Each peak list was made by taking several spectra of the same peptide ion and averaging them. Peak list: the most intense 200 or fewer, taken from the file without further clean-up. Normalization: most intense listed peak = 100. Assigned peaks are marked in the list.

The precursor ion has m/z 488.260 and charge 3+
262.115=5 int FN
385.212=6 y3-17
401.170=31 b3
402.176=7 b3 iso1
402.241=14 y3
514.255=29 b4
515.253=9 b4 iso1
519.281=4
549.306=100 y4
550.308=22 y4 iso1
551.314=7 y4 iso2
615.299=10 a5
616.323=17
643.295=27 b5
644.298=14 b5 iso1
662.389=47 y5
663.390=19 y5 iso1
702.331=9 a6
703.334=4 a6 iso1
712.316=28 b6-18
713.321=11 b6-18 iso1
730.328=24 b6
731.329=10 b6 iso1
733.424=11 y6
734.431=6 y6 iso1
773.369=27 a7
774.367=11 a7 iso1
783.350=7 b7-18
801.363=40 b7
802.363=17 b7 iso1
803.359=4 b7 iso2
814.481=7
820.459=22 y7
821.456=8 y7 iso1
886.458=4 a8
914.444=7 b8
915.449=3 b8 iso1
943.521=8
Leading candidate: REDLESAIFNLR [near certain, 99%]
Calculated mass: 1461.7576 Da | Bonds covered: 7 of 11

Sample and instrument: The sample is from Zea mays. The peptide ions were fragmented by CID.